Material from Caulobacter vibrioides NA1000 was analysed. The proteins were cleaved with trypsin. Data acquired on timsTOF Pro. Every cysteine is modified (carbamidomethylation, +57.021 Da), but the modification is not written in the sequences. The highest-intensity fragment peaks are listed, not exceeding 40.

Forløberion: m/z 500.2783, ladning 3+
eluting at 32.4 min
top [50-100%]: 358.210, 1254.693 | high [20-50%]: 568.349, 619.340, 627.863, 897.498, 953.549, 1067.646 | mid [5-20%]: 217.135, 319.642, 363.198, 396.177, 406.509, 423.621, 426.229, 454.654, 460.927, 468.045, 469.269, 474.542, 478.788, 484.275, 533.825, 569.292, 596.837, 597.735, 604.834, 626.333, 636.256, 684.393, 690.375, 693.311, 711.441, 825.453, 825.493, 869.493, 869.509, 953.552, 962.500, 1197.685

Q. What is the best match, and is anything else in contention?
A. MIGMIQTRPLPGGK, firm

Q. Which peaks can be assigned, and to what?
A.
217.135  a2
358.210  y4
533.825  y10++
568.349  y6
619.340  y12-NH3++
627.863  y12++
684.393  y13++
825.493  y8
953.552  y9
1197.685  y11
1254.693  y12